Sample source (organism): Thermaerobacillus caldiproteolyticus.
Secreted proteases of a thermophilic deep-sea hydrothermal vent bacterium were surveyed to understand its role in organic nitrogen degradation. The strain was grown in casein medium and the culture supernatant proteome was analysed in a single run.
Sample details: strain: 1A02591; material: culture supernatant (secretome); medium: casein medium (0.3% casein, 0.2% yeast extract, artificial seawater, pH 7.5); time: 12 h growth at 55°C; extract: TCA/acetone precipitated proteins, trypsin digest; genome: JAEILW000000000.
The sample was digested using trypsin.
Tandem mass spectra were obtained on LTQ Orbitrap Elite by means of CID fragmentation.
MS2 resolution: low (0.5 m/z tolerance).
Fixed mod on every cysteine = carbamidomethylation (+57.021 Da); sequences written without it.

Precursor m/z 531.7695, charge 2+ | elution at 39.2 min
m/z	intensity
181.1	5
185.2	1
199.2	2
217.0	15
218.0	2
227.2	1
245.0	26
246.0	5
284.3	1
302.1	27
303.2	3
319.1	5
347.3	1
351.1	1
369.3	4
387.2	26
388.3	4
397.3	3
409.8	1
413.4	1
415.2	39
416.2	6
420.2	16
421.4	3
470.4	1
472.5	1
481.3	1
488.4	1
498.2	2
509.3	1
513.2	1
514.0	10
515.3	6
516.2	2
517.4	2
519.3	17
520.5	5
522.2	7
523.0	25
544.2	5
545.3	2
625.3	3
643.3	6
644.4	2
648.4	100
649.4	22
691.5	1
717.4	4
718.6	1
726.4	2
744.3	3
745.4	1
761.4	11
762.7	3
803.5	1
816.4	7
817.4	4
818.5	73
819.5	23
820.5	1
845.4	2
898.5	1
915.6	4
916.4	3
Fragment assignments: 648.4 y6, 818.5 y8, 415.2 b4, 302.1 b3, 245.0 b2, 387.2 a4, 523.0 parent-H2O++, 819.5 y8 13C, 649.4 y6 13C, 519.3 y5, 420.2 y4, 217.0 a2, 761.4 y7, 643.3 b6, 416.2 b4 13C, 319.1 y3, 544.2 b5, 744.3 b7, 916.4 b9, 625.3 b6-H2O, 421.4 y4 13C, 397.3 b4-H2O, 644.4 b6 13C, 545.3 b5 13C, 745.4 b7 13C
Best match: DEGIEVTTAK, near certain, 99%
Chemical formula: C44H75N11O19; Calculated mass: 1061.5241 Da; Precursor error: +0.4 ppm; Share of listed intensity explained: 81%; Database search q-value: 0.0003; Taxon: Thermaerobacillus caldiproteolyticus; Residues whose order the peaks leave open: D1-E2, T8-A9